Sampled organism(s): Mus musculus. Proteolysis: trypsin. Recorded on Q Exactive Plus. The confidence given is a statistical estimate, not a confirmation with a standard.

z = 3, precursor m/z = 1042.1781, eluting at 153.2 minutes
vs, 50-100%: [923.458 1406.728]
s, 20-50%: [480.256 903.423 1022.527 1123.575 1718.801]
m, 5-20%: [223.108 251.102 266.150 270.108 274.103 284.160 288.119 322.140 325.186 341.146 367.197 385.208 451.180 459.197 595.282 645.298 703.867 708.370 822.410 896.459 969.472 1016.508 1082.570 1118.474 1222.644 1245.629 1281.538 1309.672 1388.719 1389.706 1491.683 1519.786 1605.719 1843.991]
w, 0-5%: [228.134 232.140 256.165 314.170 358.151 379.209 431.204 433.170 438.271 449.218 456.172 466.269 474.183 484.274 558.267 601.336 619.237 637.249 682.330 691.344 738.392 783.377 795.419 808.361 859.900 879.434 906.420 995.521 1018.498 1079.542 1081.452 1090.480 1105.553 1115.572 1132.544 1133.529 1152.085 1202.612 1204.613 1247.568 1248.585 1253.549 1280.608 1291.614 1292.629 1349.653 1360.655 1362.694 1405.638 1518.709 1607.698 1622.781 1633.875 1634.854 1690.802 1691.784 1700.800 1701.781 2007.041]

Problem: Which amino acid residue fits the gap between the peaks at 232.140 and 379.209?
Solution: The interval measures 147.069 and matches phenylalanine (F), residue mass 147.068.

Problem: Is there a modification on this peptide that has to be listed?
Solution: Modifications to report: none.

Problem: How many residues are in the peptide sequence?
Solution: 29 residues long.

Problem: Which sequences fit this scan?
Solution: AESADYSVTGHYPLNLPSVTVTNLDTFGR
ID confidence: 0.99
Lower-ranked matches: -

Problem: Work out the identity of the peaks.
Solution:
1406.73: y13
923.46: y8
1123.58: y10
1022.53: y9
1718.80: b16
480.26: y4
822.41: y7
1281.54: b12
1309.67: y12
1605.72: b15
1222.64: y11
595.28: y5
266.15: PSV-H2O internal
703.87: y13 2+
1843.99: y17
1118.47: b11
1389.71: y13-NH3
708.37: y6
270.11: b3-H2O
325.19: PLN internal
274.10: SAD internal
1388.72: y13-H2O
1491.68: b14
459.20: TGHY internal
288.12: b3
341.15: b4-H2O
284.16: PSV internal
385.21: PSVT internal
1690.80: a16
474.18: b5
1253.55: a12
456.17: b5-H2O
691.34: y6-NH3
232.14: y2
859.90: b16 2+
438.27: PLNL internal
619.24: b6-H2O
379.21: y3
637.25: b6
358.15: GHY internal
1701.78: b16-NH3
995.52: y18-NH3 2+
228.13: LN internal
1018.50: y28 3+
1090.48: a11
2007.04: y18
484.27: PSVTV internal
1700.80: b16-H2O
Likely also present: SYAEIEQTITLDHSEGFSVLPDELC[Carbamidomethyl]AAK (3+, m/z 1041.83): b2 251.10, b3 322.14, y4 449.22, b4 451.18, y8 903.42, y9 1016.51, y10 1115.57, y11 1202.61, y15 1622.78